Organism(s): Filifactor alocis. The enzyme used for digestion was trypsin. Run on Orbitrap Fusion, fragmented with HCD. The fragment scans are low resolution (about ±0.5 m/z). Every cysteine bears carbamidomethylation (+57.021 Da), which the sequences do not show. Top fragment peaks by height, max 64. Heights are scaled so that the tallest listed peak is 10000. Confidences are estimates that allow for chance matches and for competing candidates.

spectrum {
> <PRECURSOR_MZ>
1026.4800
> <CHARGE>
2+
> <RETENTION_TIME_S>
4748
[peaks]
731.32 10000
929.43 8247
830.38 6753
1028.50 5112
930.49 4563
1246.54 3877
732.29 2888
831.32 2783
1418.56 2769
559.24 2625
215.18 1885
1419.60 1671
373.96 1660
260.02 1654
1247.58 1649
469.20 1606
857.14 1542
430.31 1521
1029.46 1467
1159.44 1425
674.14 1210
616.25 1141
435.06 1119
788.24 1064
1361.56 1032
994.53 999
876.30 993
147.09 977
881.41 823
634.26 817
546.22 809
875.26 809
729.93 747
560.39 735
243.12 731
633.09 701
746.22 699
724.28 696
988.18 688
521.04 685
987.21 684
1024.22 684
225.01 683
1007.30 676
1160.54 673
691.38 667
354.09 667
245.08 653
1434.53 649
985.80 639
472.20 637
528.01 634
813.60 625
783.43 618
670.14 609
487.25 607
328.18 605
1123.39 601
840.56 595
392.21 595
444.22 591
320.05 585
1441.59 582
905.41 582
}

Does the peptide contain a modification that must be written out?
Yes, this peptide has oxidation on M5.

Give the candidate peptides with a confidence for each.
  EIEDM[+15.9949]GDSMVVVGDEGIIK (prob. 0.99)

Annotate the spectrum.
mz,ion
147.09,y1
260.02,y2
430.31,y4
559.24,y5
731.32,y7
830.38,y8
929.43,y9
1028.50,y10
1159.44,y11
1246.54,y12
1361.56,y13
1418.56,y14
783.43,y15²⁺
905.41,y17²⁺
487.25,b4
634.26,b5
1024.22,b9
1123.39,b10
225.01,b2-H2O
354.09,b3-H2O
469.20,b4-H2O
616.25,b5-H2O
788.24,b7-H2O
875.26,b8-H2O
674.14,y6 or b6-NH3
560.39,y5 M+1
732.29,y7 M+1
831.32,y8 M+1
930.49,y9 M+1
1029.46,y10 M+1
1160.54,y11 M+1
1247.58,y12 M+1
1419.60,y14 M+1

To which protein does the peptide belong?
DAK2 domain fusion protein YloV (HMPREF0389_00868, D6GQ93), residues 255 to 273.

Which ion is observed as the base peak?
mz=731.32; ion=y7; description=the last 7 residues (GDEGIIK), charge 1+